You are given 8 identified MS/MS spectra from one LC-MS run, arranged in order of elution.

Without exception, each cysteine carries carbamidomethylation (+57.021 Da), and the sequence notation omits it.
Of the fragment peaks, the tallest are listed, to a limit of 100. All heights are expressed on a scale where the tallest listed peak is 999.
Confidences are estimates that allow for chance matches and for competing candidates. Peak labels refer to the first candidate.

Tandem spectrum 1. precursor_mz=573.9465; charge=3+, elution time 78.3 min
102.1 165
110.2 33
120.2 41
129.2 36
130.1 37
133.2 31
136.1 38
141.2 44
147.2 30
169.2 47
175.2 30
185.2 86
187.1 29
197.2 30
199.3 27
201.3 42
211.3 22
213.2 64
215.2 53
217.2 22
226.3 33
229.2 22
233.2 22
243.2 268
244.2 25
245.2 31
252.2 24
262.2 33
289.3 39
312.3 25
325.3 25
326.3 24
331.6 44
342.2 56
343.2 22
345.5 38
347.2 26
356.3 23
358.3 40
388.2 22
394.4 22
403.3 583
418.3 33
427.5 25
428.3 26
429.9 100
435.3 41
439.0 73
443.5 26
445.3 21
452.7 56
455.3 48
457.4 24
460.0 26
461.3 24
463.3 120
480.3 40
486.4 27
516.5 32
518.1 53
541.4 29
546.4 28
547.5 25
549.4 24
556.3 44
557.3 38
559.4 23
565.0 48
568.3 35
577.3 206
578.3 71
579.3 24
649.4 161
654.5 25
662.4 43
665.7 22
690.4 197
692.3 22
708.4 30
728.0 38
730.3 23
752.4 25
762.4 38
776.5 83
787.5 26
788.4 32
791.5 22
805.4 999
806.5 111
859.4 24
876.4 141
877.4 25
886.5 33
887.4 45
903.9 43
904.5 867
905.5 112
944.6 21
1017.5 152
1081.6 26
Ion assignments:
mz,ion
130.1,y1-NH3
147.2,y1
185.2,a2
213.2,b2
262.2,y2
342.2,b3
418.3,y4
455.3,b4
649.4,y6
762.4,y7
Peptide: VLELIDDCIACGVDK
How sure: confident, 99%
Formula: C72H122N18O26S2; Share of listed intensity explained: 8%; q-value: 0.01

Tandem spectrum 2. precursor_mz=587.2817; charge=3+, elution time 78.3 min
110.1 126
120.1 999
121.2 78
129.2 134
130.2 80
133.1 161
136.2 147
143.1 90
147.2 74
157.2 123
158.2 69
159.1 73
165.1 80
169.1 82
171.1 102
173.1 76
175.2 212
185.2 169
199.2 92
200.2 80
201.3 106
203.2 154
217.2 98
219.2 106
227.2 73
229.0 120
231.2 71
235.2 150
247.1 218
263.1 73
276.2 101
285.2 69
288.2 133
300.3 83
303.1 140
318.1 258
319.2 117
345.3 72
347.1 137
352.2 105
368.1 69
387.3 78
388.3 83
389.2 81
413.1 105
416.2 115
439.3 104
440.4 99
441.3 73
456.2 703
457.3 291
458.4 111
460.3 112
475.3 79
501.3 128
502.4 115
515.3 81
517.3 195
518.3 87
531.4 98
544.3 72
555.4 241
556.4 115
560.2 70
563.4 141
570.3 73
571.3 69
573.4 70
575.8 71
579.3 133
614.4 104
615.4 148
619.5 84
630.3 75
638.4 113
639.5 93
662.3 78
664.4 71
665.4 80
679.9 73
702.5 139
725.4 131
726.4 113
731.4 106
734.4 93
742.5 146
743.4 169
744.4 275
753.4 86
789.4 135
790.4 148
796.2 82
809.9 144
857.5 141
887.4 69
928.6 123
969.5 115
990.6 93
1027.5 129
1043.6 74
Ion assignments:
mz,ion
120.1,imm(F)
157.2,y1-H2O
175.2,y1
276.2,b2
288.2,y2
347.1,b3
456.2,y4
457.3,y4 13C
460.3,b4
517.3,b5
518.3,b5 13C
555.4,y5
556.4,y5 13C
664.4,b6
702.5,y6
789.4,y7
Peptide: M[Oxidation]QALGFCFSM[Oxidation]VPAIR
How sure: confident, 99%
Formula: C77H122N20O21S3; Share of listed intensity explained: 30%; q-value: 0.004

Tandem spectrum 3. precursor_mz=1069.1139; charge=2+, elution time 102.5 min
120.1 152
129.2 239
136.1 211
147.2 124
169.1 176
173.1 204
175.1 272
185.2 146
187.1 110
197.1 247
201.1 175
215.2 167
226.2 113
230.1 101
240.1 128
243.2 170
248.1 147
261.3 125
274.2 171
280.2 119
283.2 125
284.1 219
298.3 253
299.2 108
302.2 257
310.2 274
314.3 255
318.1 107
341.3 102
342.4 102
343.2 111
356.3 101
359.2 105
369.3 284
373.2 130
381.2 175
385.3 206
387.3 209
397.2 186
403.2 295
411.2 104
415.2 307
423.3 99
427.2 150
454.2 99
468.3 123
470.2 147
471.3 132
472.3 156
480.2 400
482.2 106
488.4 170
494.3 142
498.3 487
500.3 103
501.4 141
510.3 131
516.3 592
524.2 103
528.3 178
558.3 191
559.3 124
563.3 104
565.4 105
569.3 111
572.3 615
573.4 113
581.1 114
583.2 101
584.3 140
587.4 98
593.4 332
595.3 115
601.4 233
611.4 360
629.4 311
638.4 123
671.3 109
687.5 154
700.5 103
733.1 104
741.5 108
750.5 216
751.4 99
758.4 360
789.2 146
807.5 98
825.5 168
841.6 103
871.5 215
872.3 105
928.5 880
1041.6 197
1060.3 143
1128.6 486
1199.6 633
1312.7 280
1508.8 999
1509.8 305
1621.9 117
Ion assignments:
mz,ion
175.1,y1
187.1,a2
197.1,b2-H2O
215.2,b2
274.2,y2
298.3,b3-H2O
359.2,a4
369.3,b4-H2O
373.2,y3
387.3,b4
488.4,a5
498.3,b5-H2O
501.4,y4
516.3,b5
572.3,y5
573.4,y5 13C
601.4,a6
611.4,b6-H2O
629.4,b6
687.5,y6
758.4,y7
807.5,b8-H2O
825.5,b8
871.5,y8
872.3,y8 13C
928.5,y9
1041.6,y10
1060.3,precursor-H2O²⁺
1128.6,y11
1199.6,y12
1312.7,y13
1508.8,y15
1509.8,y15 13C
1621.9,y16
Peptide: LTTAELPVLASLGIADAQVVR
How sure: confident, 99%
Formula: C95H165N25O30; Share of listed intensity explained: 50%; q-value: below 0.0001

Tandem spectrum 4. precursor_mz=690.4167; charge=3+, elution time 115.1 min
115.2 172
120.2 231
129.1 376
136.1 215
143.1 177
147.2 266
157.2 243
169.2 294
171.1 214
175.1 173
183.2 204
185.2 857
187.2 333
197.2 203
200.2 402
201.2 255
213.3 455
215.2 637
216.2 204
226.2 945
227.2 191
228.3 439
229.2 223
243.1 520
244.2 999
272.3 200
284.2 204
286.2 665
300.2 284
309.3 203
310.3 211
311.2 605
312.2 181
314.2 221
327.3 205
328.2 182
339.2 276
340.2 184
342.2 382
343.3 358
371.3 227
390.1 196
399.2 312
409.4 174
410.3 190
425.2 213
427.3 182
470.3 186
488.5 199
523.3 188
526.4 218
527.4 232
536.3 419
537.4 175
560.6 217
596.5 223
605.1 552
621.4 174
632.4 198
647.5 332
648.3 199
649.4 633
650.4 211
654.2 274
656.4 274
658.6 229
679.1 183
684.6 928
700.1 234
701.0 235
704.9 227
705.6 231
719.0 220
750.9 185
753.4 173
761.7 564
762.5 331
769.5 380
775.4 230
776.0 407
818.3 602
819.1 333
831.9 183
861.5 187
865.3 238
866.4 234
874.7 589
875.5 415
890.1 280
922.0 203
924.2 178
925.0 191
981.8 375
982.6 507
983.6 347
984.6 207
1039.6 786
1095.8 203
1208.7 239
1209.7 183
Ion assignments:
mz,ion
129.1,y1-H2O
147.2,y1
185.2,a2
213.3,b2
226.2,y2-H2O
244.2,y2
310.3,b3
409.4,b4
523.3,b5
527.4,y5
605.1,y11²⁺
656.4,y6
684.6,precursor-H2O³⁺
769.5,y7
861.5,b8
1208.7,y11
1209.7,y11 13C
Peptide: VLPVNPQLPQTLLEALVPK
How sure: confident, 99%
Formula: C97H165N23O26; Share of listed intensity explained: 24%; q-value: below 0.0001

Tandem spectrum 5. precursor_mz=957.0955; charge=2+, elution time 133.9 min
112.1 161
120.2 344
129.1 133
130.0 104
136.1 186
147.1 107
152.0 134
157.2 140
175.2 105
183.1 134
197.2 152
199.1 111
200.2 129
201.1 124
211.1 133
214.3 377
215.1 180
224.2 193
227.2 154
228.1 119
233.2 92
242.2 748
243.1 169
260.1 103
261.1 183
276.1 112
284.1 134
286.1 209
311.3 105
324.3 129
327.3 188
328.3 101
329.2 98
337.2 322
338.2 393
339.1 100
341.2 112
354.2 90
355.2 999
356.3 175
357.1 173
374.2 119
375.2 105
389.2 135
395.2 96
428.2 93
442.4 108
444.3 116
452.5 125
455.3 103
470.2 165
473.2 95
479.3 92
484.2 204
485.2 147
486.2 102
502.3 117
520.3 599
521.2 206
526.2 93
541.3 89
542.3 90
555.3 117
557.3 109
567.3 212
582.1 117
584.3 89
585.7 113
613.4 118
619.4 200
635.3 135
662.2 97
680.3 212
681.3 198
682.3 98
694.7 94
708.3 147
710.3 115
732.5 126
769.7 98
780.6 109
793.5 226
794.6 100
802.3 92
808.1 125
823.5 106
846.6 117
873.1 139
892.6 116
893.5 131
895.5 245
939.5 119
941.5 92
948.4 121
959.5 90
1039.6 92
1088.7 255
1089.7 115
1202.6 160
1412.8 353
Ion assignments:
mz,ion
120.2,imm(F)
129.1,y1-H2O
136.1,imm(Y)
147.1,y1
214.3,a2
242.2,b2 or y2-H2O
260.1,y2
327.3,a3
337.2,b3-H2O
338.2,b3-NH3
355.2,b3
356.3,b3 13C
484.2,b4-H2O
502.3,b4
520.3,y4
521.2,y4 13C
619.4,y5
732.5,y6
948.4,precursor-H2O²⁺
1088.7,y10
1089.7,y10 13C
Peptide: QLLFPLLATALIVPYLK
How sure: confident, 99%
Formula: C96H157N19O21; Share of listed intensity explained: 37%; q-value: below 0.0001

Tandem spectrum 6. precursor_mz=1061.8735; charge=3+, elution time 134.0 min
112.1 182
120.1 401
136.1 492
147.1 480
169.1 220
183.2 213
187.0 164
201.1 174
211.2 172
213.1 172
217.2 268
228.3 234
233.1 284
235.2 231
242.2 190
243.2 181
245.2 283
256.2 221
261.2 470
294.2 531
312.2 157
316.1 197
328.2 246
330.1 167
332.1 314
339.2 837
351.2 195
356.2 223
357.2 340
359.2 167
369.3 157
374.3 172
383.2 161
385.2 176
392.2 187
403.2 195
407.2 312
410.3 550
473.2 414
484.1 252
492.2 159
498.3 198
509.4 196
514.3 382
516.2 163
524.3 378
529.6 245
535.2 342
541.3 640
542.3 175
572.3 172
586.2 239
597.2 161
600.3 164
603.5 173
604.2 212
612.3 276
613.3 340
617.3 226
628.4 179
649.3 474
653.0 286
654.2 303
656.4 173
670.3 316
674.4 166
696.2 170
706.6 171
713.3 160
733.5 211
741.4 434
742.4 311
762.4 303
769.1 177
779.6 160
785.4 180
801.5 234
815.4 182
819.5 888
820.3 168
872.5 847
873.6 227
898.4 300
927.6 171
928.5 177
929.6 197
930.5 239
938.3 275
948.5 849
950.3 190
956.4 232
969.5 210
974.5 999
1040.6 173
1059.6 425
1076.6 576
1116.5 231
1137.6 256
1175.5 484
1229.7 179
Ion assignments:
mz,ion
120.1,imm(F)
136.1,imm(Y)
147.1,y1
233.1,a2
261.2,b2
294.2,y2
332.1,b3
407.2,y3
410.3,y7²⁺
524.3,b5-H2O
535.2,y4
649.3,y5
670.3,b6
741.4,b7
762.4,y6
801.5,y7-H2O
819.5,y7
820.3,y7 13C
872.5,b8
873.6,b8 13C
930.5,y8-H2O
948.5,y8
969.5,b9
1076.6,y9
1175.5,y10
1229.7,b11
Peptide: LFAPLQAMPFIDGTEVDYVQEGLNQLFK
How sure: confident, 99%
Formula: C148H223N33O43S; Share of listed intensity explained: 38%; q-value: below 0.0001

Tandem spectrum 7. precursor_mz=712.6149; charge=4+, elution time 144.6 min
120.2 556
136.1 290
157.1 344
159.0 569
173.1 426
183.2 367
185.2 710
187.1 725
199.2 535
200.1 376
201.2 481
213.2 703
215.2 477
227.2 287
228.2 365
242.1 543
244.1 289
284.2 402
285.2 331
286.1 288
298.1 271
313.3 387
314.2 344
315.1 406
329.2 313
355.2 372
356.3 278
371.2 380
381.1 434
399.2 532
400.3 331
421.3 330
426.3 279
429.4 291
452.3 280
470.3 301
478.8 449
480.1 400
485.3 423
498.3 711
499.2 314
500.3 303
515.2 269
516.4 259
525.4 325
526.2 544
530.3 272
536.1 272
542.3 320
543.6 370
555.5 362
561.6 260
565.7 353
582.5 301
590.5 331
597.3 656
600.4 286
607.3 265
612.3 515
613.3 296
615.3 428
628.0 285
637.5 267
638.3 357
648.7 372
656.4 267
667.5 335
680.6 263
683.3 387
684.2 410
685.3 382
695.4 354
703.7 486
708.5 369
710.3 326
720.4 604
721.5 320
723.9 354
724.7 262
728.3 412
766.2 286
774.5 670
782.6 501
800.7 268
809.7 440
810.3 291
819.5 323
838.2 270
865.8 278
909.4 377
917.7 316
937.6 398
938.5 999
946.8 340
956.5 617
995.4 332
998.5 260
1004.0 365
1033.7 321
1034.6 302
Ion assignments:
mz,ion
159.0,a2
187.1,b2
284.2,y2
298.1,b3-H2O
421.3,y3
536.1,y4
607.3,y5
615.3,b6
708.5,precursor-H2O⁴⁺
720.4,y6
721.5,y6 13C
723.9,y13²⁺
728.3,b7
774.5,y14²⁺
810.3,y15²⁺
819.5,y7
946.8,y18²⁺
956.5,b9
1004.0,y19²⁺
1033.7,y9
Peptide: EGETVVLLDGSEATLNADTLVIADHHK
How sure: confident, 99%
Formula: C122H199N33O45; Share of listed intensity explained: 21%; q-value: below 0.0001

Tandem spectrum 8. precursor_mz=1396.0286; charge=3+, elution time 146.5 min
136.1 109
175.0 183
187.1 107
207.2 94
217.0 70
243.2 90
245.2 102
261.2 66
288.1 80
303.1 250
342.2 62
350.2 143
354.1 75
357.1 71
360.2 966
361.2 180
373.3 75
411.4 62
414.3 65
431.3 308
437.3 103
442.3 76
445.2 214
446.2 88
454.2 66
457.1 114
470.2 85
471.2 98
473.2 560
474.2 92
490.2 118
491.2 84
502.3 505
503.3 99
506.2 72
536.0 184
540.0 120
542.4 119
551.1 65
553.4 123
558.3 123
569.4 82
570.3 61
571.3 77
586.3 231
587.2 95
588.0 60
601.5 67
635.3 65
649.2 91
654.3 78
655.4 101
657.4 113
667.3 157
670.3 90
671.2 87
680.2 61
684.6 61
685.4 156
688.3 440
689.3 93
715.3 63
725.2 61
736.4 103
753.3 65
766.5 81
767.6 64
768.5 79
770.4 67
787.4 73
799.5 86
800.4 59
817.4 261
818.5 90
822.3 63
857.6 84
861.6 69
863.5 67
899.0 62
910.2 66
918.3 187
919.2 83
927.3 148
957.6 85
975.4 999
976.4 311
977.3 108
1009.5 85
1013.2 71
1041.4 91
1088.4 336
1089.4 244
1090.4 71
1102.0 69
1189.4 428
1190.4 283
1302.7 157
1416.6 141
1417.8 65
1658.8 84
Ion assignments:
mz,ion
136.1,imm(Y)
175.0,y1
217.0,b2-H2O
303.1,y2
350.2,b3
431.3,y3
502.3,y4
503.3,y4 13C
536.0,b5
649.2,b6
670.3,y5-H2O
688.3,y5
689.3,y5 13C
817.4,y6
818.5,y6 13C
822.3,b15²⁺
918.3,y7
919.2,y7 13C
975.4,y8
976.4,y8 13C
1088.4,y9
1089.4,y9 13C
1102.0,b20²⁺
1189.4,y10
1190.4,y10 13C
1302.7,y11
1416.6,y12
1658.8,y14
Peptide: YADADLNDVTLHSEVSLPFDLLVNQNLTLGTEWAQQR
How sure: confident, 99%
Formula: C185H285N49O62; Share of listed intensity explained: 45%; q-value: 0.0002

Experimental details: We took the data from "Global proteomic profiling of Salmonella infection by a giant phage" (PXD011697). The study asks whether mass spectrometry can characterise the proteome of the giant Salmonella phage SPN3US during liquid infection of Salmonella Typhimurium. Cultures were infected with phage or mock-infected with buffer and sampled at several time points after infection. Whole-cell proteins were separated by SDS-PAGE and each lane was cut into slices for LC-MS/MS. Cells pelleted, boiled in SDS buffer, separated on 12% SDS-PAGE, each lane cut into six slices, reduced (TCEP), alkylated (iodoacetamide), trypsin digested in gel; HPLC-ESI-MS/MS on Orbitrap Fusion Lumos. Sample conditions: organism: Salmonella enterica serovar Typhimurium; material: cells; medium: M9CA medium with glucose. Digestion was done with trypsin. What were the spectra measured on? Orbitrap Fusion Lumos. Low-resolution MS/MS; allow 0.5 m/z on fragment masses.